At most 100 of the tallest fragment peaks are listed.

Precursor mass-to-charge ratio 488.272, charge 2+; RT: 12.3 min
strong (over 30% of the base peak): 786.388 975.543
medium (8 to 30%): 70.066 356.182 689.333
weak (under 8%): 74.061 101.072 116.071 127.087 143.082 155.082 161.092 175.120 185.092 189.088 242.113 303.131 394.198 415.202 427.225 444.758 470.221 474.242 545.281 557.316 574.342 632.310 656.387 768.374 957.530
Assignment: SSQVATRAR (strong, 90%)
Formula: C38H70N16O14
Calculated mass: 974.5257 Da
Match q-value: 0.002
Precursor neutral mass: 974.529 Da
Order not shown by the fragments: S2-Q3, A5-A8
Assigned peaks:
74.061 → imm. T
101.072 → imm. Q
175.120 → y1
303.131 → b3
444.758 → y8²⁺
557.316 → y5-NH3
574.342 → y5
656.387 → y6-NH3

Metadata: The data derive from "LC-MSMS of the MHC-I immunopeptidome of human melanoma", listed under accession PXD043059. Organism(s): Homo sapiens. No digest: the peptides were measured without adding a protease. Spectra from orbitrap.